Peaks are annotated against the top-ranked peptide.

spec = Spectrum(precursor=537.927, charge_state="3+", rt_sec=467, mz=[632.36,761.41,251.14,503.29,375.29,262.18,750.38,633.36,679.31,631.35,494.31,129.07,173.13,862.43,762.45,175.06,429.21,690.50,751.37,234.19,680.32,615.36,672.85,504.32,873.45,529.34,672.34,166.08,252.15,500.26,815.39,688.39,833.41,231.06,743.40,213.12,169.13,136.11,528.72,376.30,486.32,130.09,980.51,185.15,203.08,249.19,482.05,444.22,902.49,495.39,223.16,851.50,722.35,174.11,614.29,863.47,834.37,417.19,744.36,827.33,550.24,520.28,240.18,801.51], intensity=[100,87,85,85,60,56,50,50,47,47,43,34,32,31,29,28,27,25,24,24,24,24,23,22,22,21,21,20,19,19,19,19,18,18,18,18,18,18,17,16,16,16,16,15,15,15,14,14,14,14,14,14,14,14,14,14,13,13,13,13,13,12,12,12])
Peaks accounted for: y1+ = 175.06; a2+ = 223.16; b2+ = 251.14; y2+ = 262.18; y3+ = 375.29; y3+ M+1 = 376.30; b4-H2O+ or b8-H2O++ = 417.19; y4-NH3+ = 486.32; y4+ = 503.29; y4+ M+1 = 504.32; b5+ = 550.24; y5-H2O+ = 614.29; y5-NH3+ = 615.36; y5+ = 632.36; y5+ M+1 = 633.36; b6+ = 679.31; b6+ M+1 = 680.32; y6-H2O+ = 743.40; b7+ = 750.38; b7+ M+1 = 751.37; y6+ = 761.41; y6+ M+1 = 762.45; b8-H2O+ = 833.41; b8+ = 851.50; y7+ = 862.43; y7+ M+1 = 863.47; b9+ = 980.51
Ranking:
1. LHPSDEATEEQISR: near certain
Modified residues: none; Chemical formula: C66H106N20O27; Share of listed intensity explained: 57%; Bonds covered: 10 of 13; Protein: DUF5679 domain-containing protein (Nmar_1591, A9A609); Location: 470-483; Measured neutral mass: 1610.759 Da

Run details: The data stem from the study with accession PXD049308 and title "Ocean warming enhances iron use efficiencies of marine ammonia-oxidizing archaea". Material from Nitrosopumilus maritimus SCM1 was analysed. The sample: strain: SCM1; material: whole cells; medium: trace metal clean medium with 1 mM ammonia. Enzyme: trypsin. Acquisition instrument: Orbitrap Fusion. Expect fragment mass errors of up to 0.5 m/z.